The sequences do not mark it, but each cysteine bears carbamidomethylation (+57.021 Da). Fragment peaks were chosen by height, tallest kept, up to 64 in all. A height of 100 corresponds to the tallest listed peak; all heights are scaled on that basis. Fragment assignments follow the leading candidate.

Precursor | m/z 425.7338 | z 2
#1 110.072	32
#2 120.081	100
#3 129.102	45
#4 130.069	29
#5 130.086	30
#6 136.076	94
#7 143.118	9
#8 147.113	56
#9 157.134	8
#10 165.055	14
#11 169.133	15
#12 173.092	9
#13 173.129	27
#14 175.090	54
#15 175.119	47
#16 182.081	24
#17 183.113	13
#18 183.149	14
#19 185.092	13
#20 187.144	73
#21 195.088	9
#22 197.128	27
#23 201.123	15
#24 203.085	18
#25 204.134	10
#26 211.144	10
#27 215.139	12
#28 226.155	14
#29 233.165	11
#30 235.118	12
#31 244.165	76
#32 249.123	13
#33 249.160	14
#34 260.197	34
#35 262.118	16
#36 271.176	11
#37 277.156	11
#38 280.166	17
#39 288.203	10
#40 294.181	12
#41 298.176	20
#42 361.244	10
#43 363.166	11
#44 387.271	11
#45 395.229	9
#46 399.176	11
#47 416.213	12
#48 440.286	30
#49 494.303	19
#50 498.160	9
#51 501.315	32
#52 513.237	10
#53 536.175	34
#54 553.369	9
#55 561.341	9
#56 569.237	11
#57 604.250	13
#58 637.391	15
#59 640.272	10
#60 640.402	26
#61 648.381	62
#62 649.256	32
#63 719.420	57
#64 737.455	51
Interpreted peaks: y1 +R at 175.119, y2 +L at 288.203, y3 +V at 387.271, y4 +N at 501.315, y5 +F at 648.381, y6 +A at 719.420, b2 +MA at 203.085, y2-NH3 at 271.176, a2 at 175.090, imm. F at 120.081
Proposed sequence: MAFNVLR
Reliability: 99%
Also possible: nothing close
Chemical formula: C38H63N11O9S
Calculated mass: 849.4531 Da
Error: -0.1 ppm
Intensity explained: 26%
Backbone bonds with an ion: 6 of 6
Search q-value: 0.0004
Termini: one end was not made by the enzyme

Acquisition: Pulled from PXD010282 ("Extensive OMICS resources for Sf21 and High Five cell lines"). Organisms in this study: Spodoptera frugiperda and Trichoplusia ni. Sample details: strain: Sf21; material: cells; extract: tryptic peptides, high pH reversed-phase prefractionated; method: MaxQuant Andromeda peak list, HCD FTMS. Proteins were subjected to digestion with trypsin. Fragment peaks have been charge-reduced to 1+ wherever their charge could be determined.